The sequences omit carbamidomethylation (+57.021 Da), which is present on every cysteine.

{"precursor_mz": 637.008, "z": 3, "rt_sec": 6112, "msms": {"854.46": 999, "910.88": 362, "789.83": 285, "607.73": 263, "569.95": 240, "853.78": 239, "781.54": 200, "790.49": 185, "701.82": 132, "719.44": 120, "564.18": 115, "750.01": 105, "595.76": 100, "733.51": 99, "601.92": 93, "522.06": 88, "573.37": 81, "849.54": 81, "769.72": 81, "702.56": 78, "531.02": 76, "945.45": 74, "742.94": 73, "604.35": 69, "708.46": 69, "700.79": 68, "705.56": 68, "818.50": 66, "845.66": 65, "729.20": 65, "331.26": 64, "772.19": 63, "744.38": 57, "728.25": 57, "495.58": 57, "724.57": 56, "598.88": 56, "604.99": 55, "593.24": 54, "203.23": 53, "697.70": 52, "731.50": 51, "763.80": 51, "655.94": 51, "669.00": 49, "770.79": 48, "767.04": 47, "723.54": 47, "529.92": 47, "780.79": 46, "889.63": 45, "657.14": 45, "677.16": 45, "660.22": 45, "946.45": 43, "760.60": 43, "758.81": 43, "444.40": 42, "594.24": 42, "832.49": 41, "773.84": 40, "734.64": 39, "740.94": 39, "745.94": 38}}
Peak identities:
* 203.23 = y2
* 331.26 = y3
* 444.40 = y4
* 573.37 = y5
* 849.54 = y7
* 731.50 = y14++
* 719.44 = b7
* 818.50 = b8
* 604.35 = b12++
* 669.00 = b13++
* 733.51 = b14++
* 789.83 = b15++
* 853.78 = b16++
* 569.95 = b16+++
* 910.88 = b17++
* 607.73 = b17+++
* 522.06 = b11-H2O++
Sequence: DFKGTAVVNGAFEEIKLA [secure]
Modifications: none; Elemental formula: C87H137N21O27; Calculated mass: 1907.9993 Da; Bonds covered: 10 of 17; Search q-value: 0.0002; Protein: Peroxiredoxin tpx1 (tpx1, O74887); Location: 11-28; Organism: Schizosaccharomyces pombe; Residues the ladder does not order: D1-G4, T5-V7, N9-A11

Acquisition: The material is from Schizosaccharomyces pombe OY26. The protease here was Asp-N. Fragmentation: CID; instrument: LTQ Orbitrap Elite. Fragments were measured at unit resolution, so match them within 0.5 m/z.